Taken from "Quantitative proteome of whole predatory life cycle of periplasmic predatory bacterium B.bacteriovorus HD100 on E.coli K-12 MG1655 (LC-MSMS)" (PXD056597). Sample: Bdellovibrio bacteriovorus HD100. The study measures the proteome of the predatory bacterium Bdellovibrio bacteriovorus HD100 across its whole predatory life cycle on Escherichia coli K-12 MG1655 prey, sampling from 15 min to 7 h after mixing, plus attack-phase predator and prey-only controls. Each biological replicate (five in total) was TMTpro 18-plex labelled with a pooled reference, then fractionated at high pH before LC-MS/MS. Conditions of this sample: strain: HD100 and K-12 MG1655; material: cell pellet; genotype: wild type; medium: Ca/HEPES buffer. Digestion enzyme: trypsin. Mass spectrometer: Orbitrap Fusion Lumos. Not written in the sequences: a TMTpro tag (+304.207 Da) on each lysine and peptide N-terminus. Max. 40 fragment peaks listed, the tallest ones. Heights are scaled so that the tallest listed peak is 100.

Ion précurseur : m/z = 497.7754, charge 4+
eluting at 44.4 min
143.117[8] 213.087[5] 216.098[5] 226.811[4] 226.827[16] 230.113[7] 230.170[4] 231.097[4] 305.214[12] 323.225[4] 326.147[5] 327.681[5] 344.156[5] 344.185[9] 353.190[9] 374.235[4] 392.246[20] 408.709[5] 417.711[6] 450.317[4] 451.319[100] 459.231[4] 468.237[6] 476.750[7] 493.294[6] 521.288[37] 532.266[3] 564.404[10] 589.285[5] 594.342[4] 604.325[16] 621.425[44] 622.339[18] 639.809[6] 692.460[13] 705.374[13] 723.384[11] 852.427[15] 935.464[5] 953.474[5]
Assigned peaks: 451.319 (y1) | 564.404 (y2) | 621.425 (y3) | 692.460 (y4) | 392.246 (b1) | 521.288 (b2) | 622.339 (b3) | 723.384 (b4) | 852.427 (b5) | 953.474 (b6) | 604.325 (b3-H2O) | 705.374 (b4-H2O) | 935.464 (b6-H2O) | 493.294 (a2) | 594.342 (a3) | 213.087 (int ET-H2O) | 216.098 (int NT) | 230.113 (int TQ) | 231.097 (int ET) | 326.147 (int TQN-H2O) | 344.156 (int TQN) | 305.214 (intact tag)
Sequence: SETTETQNTAGLK
Estimated confidence: high, 99%
PTMs: only the fixed ones | Intensity explained: 77% | Backbone bonds with an ion: 10 of 12 | Protein: Large ribosomal subunit protein uL3 (rplC, Q6MJ15) | Residues the ladder does not order: Q7-T9